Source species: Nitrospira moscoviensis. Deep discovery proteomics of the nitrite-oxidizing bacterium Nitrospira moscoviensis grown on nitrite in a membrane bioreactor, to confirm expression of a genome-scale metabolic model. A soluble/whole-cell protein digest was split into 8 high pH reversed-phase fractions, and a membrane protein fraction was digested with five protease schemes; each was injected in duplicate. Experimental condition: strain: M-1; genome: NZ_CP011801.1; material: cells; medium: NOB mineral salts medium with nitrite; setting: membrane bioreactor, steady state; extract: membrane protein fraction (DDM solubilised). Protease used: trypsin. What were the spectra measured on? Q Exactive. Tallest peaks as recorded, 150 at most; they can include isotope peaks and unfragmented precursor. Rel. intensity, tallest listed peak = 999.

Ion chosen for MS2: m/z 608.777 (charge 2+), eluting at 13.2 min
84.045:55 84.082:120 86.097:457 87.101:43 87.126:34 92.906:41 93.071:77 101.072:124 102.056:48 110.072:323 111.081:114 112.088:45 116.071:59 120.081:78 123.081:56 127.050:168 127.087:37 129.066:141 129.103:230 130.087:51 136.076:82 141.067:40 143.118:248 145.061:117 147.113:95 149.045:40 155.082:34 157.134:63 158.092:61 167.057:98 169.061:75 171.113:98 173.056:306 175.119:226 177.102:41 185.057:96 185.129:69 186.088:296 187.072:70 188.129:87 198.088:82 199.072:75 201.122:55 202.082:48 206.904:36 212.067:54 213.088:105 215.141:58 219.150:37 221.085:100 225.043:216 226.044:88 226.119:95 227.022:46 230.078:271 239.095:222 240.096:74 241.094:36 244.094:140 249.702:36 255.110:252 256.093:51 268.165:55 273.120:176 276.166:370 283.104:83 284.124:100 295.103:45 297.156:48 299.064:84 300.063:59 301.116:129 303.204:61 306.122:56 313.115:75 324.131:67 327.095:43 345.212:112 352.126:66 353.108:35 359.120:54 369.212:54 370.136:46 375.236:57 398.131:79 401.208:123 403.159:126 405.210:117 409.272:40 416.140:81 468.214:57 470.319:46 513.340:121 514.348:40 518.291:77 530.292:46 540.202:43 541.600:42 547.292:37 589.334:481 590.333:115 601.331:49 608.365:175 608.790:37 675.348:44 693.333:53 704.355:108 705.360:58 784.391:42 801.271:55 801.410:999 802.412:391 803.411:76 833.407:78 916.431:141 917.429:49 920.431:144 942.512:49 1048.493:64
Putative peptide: GDGADPDAIETR
Certainty: confident
Chemical formula: C48H77N15O22
Theoretical neutral mass: 1215.5368 Da
Intensity explained: 44%
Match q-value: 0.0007
Protein match: Putative Vitamin B12 transporter BtuB (NITMOv2_1830, A0A0K2GBC1)
Residues: 31-42
Organism: Nitrospira moscoviensis
Matched peaks: 84.045 immonium E-H2O, 86.097 immonium L/I, 87.101 immonium L/I iso1, 102.056 immonium E, 112.088 immonium R-NH3, 145.061 a2, 158.092 y1-NH3, 173.056 b2, 175.119 y1, 202.082 a3, 212.067 b3-H2O, 230.078 b3, 244.094 internal DGA, 273.120 a4, 276.166 y2, 283.104 b4-H2O, 284.124 internal ADP, 301.116 b4, 359.120 internal DGAD, 398.131 b5-H2O, 401.208 y7(2+), 405.210 y3, 416.140 b5, 518.291 y4, 589.334 y5, 590.333 y5 iso1, 704.355 y6, 705.360 y6 iso1, 784.391 y7-NH3, 801.410 y7, 802.412 y7 iso1, 803.411 y7 iso2, 916.431 y8, 917.429 y8 iso1